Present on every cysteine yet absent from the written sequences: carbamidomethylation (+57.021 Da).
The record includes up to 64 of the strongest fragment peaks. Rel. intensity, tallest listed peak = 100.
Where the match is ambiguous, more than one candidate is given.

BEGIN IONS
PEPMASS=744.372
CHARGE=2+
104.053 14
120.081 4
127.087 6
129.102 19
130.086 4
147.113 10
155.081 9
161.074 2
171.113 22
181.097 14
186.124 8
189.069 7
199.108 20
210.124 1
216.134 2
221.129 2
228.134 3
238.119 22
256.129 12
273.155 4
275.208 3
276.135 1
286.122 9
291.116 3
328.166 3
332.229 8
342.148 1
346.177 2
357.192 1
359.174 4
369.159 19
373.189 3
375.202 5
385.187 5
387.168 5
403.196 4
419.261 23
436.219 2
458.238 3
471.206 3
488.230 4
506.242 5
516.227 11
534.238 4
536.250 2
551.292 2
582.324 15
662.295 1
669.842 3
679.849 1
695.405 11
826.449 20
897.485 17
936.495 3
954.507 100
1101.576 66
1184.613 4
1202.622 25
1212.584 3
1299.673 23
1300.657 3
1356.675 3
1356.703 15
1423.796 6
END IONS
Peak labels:
- y1 +K, 147.113
- y2 +K, 275.208
- y3 +G, 332.229
- y4 +S, 419.261
- y5 +Y, 582.324
- y6 +L, 695.405
- y7 +M, 826.449
- y8 +A, 897.485
- y9 +G, 954.507
- y10 +F, 1101.576
- y10(2+), 551.292
- y11 +T, 1202.622
- y12 +P, 1299.673
- y13 +G, 1356.703
- b2 +MG, 189.069
- b3 +P, 286.122
- b4 +T, 387.168
- b5 +F, 534.238
- b7 +GA, 662.295
- y1-18, 129.102
- y1-17, 130.086
- y9-18, 936.495
- y11-18, 1184.613
- y13-18(2+), 669.842
- b4-18, 369.159
- b5-18, 516.227
- a2, 161.074
- a4, 359.174
- a5, 506.242
- int GP-28, 127.087
- int GP, 155.081
- int PT-28, 171.113
- int PT-18, 181.097
- int GK, 186.124
- int PT, 199.108
- int GPT-18, 238.119
- int GPT, 256.129
- int SGK, 273.155
- int FGA, 276.135
- int PTF-18, 328.166
- int PTF, 346.177
- int GAML, 373.189
- int GPTF, 403.196
- int YSGK, 436.219
- M immonium, 104.053
- F immonium, 120.081
Peptide candidates:
1) MGPTFGAMLYSGKK [very high, 99%]
Mods: none
Formula: C67H106N16O18S2
Theoretical neutral mass: 1486.7312 Da
Intensity explained: 92%
Bond coverage: 13 of 13
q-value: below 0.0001
Protein match: Thiamine thiazole synthase (thi4, A0A060HED3)
Protein's organism: Nitrososphaera viennensis

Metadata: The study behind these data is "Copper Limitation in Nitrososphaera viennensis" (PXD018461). In terms of species, the sample is from Nitrososphaera viennensis EN76. The digestion used trypsin. Tandem mass spectra were obtained on Q Exactive Plus. Peaks come from MaxQuant's processed lists, in which most multiply charged fragments are given as 1+.